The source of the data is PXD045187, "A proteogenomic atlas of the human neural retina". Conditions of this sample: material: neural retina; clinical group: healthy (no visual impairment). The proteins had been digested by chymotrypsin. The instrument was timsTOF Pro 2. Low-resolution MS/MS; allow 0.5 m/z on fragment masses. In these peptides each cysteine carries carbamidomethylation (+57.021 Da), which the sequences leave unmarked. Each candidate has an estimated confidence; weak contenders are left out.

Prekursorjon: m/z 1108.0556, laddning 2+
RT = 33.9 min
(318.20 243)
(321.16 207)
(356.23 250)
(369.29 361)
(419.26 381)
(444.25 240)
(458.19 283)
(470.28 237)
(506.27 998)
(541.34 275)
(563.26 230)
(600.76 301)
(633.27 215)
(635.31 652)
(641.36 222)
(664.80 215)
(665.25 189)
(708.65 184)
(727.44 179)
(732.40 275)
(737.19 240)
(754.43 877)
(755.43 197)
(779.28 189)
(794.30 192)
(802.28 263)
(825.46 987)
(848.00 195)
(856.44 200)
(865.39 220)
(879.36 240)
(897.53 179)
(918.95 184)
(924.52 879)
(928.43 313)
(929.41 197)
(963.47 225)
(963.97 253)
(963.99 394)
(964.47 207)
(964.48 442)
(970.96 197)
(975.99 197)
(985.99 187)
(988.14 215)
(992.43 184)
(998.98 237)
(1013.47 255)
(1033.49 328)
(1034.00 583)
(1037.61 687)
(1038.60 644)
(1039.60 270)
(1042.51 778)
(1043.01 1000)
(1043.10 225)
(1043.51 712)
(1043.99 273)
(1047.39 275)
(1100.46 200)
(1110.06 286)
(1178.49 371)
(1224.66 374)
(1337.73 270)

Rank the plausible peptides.
IVRGDNVAVIGEIDEETDSAL
Chance of being right: 99%

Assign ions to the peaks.
369.29 (b3); 506.27 (y5); 541.34 (b5); 635.31 (y6); 754.43 (b7); 755.43 (b7 M+1); 825.46 (b8); 879.36 (y8); 924.52 (b9); 963.47 (b18++); 992.43 (y9); 1037.61 (b10); 1042.51 (b20++ or y20-H2O++); 1178.49 (y11)

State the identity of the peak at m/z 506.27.
It is y5 at m/z 506.27: the last 5 residues (TDSAL), charge 1+.